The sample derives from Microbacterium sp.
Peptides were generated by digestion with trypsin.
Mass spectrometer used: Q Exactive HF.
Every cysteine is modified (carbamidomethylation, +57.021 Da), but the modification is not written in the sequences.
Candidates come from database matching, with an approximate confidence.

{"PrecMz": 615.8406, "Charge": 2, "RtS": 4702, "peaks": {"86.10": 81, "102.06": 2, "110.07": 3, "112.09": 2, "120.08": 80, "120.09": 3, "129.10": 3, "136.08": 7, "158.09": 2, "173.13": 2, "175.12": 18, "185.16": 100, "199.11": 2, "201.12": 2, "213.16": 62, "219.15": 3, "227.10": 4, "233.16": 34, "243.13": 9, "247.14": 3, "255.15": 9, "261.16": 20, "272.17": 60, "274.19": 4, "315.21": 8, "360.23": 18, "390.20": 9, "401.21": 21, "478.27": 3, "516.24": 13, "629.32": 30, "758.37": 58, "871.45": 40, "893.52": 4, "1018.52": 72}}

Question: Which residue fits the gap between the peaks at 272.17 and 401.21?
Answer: The gap amounts to 129.04; the matching residue is glutamate (E) at residue mass 129.04.

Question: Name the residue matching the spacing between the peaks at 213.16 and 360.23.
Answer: Difference 147.07, in line with phenylalanine (F) (residue mass 147.07).

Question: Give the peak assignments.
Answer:
175.12 y1
272.17 y2
401.21 y3
516.24 y4
629.32 y5
758.37 y6
871.45 y7
1018.52 y8
213.16 b2
360.23 b3
158.09 y1-NH3
255.15 y2-NH3
185.16 a2
199.11 internal EP-CO
219.15 internal VF-CO
227.10 internal EP
233.16 internal FL-CO
243.13 internal LE
247.14 internal VF
261.16 internal FL
390.20 internal FLE
86.10 Imm-L/I
102.06 Imm-E
112.09 Imm-R-NH3
120.08 Imm-F

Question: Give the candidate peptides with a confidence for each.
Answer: LVFLEIDEPR, 99%